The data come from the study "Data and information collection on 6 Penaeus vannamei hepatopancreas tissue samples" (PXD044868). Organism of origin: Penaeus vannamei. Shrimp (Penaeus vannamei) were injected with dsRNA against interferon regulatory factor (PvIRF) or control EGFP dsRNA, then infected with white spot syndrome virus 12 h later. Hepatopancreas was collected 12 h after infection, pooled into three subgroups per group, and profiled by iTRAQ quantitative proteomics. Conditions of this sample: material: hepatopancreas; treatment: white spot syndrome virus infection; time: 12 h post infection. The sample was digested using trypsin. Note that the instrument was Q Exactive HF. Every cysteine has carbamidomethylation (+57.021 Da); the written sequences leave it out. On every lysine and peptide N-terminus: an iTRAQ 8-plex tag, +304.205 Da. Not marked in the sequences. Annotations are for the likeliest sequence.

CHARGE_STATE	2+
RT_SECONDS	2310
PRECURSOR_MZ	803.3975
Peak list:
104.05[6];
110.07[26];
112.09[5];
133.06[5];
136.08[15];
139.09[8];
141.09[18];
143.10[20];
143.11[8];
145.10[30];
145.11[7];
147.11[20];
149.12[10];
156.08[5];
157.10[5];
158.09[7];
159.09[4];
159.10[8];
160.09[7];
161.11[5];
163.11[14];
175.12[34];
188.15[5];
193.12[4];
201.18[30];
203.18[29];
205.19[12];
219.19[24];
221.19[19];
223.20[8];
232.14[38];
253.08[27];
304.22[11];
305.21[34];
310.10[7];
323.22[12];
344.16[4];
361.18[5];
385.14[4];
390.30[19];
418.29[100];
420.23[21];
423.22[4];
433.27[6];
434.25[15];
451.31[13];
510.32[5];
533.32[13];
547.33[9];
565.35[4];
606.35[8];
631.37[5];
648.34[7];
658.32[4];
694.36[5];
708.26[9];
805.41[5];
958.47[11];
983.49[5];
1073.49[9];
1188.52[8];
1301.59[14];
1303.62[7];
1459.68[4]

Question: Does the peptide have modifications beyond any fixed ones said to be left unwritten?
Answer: Modifications to report: none.

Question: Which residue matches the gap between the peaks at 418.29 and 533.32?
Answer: The gap comes to 115.03. The residue that fits is aspartate (D), residue mass 115.03.

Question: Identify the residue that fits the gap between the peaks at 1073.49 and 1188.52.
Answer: The interval measures 115.03 and matches aspartate (D), residue mass 115.03.

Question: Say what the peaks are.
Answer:
175.12  y(1) +R
361.18  y(3) +GE
694.36  y(6) +AYV
958.47  y(8) +TY
1073.49  y(9) +D
1188.52  y(10) +D
418.29  b(1) +L
533.32  b(2) +D
648.34  b(3) +D
983.49  b(6) +TYA
158.09  y(1)-NH3
344.16  y(3)-NH3
390.30  a(1)
112.09  imm R-NH3
136.08  imm Y

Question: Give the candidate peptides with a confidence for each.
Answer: LDDTYAYVGER (90%)

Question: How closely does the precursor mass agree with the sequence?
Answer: Calc. m/z 803.4067, error -11.5 ppm.

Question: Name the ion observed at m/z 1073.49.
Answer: That peak, m/z 1073.49, is y(9): the last 9 residues (DTYAYVGER), charge 1+.

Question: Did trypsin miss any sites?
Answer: There are none.